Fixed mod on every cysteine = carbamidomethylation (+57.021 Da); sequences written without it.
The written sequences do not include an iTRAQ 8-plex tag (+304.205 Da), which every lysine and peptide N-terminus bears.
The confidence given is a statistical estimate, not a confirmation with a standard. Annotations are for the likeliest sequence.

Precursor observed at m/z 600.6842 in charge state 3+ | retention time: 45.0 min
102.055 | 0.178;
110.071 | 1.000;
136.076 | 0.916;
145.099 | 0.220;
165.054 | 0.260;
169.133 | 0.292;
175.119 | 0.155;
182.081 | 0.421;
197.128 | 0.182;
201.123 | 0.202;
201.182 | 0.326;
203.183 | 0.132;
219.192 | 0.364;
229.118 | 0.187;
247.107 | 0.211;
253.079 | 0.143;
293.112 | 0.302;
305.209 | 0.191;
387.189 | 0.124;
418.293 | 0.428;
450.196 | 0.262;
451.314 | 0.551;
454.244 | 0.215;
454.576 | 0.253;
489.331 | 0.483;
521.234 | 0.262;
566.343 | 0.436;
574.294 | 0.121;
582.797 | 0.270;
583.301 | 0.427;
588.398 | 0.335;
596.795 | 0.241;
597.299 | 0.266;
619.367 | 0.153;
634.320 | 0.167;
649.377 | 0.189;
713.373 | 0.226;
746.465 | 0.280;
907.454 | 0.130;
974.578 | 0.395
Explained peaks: 305.21 [whole tag], 418.29 [b1], 451.31 [y1], 489.33 [b2], 566.34 [y2], 588.40 [b3], 649.38 [y3-CH4SO], 713.37 [y3], 746.47 [b5], 974.58 [b7]
Match: LAVTGLDLM[Oxidation]DK
Confidence in the match: very high
Mods: oxidation on M9; Chemical formula: C65[13C]14H138N18[15N]2O24S; Theoretical neutral mass: 1799.0324 Da; Precursor error: -0.9 ppm; Backbone bonds with an ion: 8 of 10; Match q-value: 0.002; Protein match: Fibronectin type-III domain-containing protein (C7M84_009145, A0A3R7PHX2); Protein positions: 2172-2182; Organism: Penaeus vannamei; Measured neutral mass: 1799.031 Da; Stretches of unproven order: T4-G5, L6-D7

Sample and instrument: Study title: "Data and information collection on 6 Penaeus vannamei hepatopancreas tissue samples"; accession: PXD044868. In terms of species, the sample is from Penaeus vannamei. Sample details: material: hepatopancreas; treatment: white spot syndrome virus infection; time: 12 h post infection. The enzyme used for digestion was trypsin. Acquisition was done on Q Exactive HF.